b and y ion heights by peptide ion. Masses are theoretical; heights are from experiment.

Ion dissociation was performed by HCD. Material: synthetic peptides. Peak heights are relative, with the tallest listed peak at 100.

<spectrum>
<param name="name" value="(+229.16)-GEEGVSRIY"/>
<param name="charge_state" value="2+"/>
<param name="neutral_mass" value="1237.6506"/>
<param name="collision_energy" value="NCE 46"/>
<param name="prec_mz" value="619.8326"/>
<mz>182.081 287.192 295.165 416.234 451.266 472.754 538.298 545.277 602.298 694.388 701.367 788.399 823.431 952.473</mz>
<relInt>5.0 10.0 5.0 26.0 4.0 6.0 11.0 36.0 100.0 17.0 29.0 16.0 9.0 2.0</relInt>
<annotation>"y1" "b1" "y2" "b2" "y3" "b7++" "y4" "b3" "b4" "y6" "b5" "b6" "y7" "y8"</annotation>
</spectrum>

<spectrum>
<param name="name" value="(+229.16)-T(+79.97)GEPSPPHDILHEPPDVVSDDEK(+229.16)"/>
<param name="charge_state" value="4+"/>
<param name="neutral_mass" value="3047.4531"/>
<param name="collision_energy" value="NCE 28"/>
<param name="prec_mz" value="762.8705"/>
<mz>310.676 368.190 376.276 411.184 411.706 461.240 505.318 556.752 597.248 606.287 614.266 616.814 620.345 665.340 670.808 676.980 710.003 727.350 735.372 743.026 756.716 772.037 781.333 795.879 822.404 860.401 921.473 1014.967 1020.541 1064.501 1114.035 1232.621</mz>
<relInt>3.0 3.0 49.0 8.0 8.0 3.0 39.0 5.0 26.0 18.0 11.0 4.0 42.0 78.0 10.0 65.0 38.0 14.0 48.0 15.0 10.0 5.0 15.0 16.0 100.0 50.0 21.0 12.0 7.0 14.0 6.0 6.0</relInt>
<annotation>"y3++" "y4++" "y1" "b1" "y5++" "y6++" "y2" "b8++" "b3" "b14+++" "b9++" "y9++" "y3" "y10++" "b10++" "b16+++" "b17+++" "b11++" "y4" "b18+++" "y18+++" "b19+++" "b5" "b12++" "y5" "b13++" "y6" "b16++" "y7" "b17++" "b18++" "y9"</annotation>
</spectrum>

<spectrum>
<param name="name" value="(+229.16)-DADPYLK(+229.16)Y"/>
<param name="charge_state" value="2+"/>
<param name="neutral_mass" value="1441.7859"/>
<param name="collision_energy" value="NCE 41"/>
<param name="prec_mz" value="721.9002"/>
<mz>345.197 416.234 531.261 539.339 628.314 631.363 652.423 791.377 815.486 904.461 912.539 1027.566 1098.603</mz>
<relInt>32.0 15.0 100.0 20.0 8.0 1.0 13.0 13.0 5.0 6.0 26.0 1.0 1.0</relInt>
<annotation>"b1" "b2" "b3" "y2" "b4" "b7++" "y3" "b5" "y4" "b6" "y5" "y6" "y7"</annotation>
</spectrum>

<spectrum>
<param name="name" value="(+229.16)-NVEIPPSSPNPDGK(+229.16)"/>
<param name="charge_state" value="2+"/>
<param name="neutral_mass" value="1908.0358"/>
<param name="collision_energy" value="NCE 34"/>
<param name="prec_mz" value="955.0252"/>
<mz>344.213 376.276 433.297 443.282 564.298 572.324 612.825 645.377 685.408 759.420 782.461 856.473 943.505 966.546 1030.537 1053.578 1127.589 1224.642 1337.726 1476.753</mz>
<relInt>15.0 4.0 44.0 14.0 1.0 100.0 28.0 18.0 75.0 2.0 4.0 17.0 5.0 1.0 5.0 2.0 9.0 47.0 3.0 1.0</relInt>
<annotation>"b1" "y1" "y2" "b2" "y9++" "b3" "y10++" "y4" "b4" "y5" "b5" "y6" "y7" "b7" "y8" "b8" "y9" "y10" "y11" "b12"</annotation>
</spectrum>

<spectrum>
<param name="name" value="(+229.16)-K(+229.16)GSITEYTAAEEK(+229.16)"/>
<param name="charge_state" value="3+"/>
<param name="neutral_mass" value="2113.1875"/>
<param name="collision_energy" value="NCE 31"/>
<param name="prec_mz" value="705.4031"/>
<mz>294.218 366.244 376.276 422.786 473.310 505.318 537.832 587.428 619.363 634.361 669.887 705.398 740.924 776.435 805.445 844.566 869.967 877.483 945.613 1040.546 1074.656 1169.589 1237.719 1270.636 1338.767</mz>
<relInt>0.3 1.5 3.7 2.2 3.1 4.9 12.6 0.3 10.2 6.2 11.4 100.0 4.9 7.4 3.4 0.6 1.5 5.2 0.6 2.5 1.5 0.9 0.9 1.2 0.3</relInt>
<annotation>"b1++" "b3++" "y1" "b4++" "b5++" "y2" "b6++" "b1" "b7++" "y3" "b8++" "y4" "b10++" "y5" "b11++" "b4" "b12++" "y6" "b5" "y7" "b6" "y8" "b7" "y9" "b8"</annotation>
</spectrum>

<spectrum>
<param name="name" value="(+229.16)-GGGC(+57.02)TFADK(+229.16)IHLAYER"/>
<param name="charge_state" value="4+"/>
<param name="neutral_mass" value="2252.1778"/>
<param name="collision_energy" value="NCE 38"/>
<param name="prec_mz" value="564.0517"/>
<mz>175.119 287.192 304.162 344.213 394.706 401.235 420.254 451.248 458.596 467.225 482.275 531.298 534.954 538.262 561.265 572.648 596.327 629.877 637.331 651.346 656.338 662.313 676.855 687.391 693.696 722.909 733.397 788.405 796.443 801.927 809.381 846.967 880.418 901.489 995.445</mz>
<relInt>67.0 5.0 7.0 11.0 48.0 51.0 11.0 2.0 3.0 25.0 7.0 6.0 16.0 100.0 59.0 6.0 5.0 36.0 1.0 98.0 2.0 75.0 94.0 33.0 2.0 64.0 49.0 42.0 25.0 4.0 10.0 6.0 3.0 6.0 15.0</relInt>
<annotation>"y1" "b1" "y2" "b2" "y6++" "b3" "y8+++" "y7++" "y9+++" "y3" "y10+++" "y11+++" "b11+++" "y4" "b4" "b12+++" "b13+++" "y8++" "y14+++" "y5" "y15+++" "b5" "b9++" "y9++" "b15+++" "y10++" "b10++" "y6" "y11++" "b11++" "b6" "y12++" "b7" "y7" "b8"</annotation>
</spectrum>

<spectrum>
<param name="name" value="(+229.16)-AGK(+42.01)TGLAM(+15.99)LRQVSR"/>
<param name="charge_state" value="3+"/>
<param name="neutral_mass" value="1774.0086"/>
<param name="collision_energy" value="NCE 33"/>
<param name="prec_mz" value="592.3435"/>
<mz>175.119 262.151 301.207 343.705 379.735 400.247 435.766 489.278 509.284 528.334 643.876 686.403 707.906 737.912 757.440 799.488 800.956</mz>
<relInt>100.0 11.0 29.0 48.0 25.0 47.0 36.0 42.0 14.0 22.0 14.0 92.0 18.0 33.0 49.0 51.0 57.0</relInt>
<annotation>"y1" "y2" "b1" "b5++" "y6++" "b6++" "b7++" "y4" "b8++" "b3" "b10++" "b5" "b11++" "y13++" "b12++" "b6" "b13++"</annotation>
</spectrum>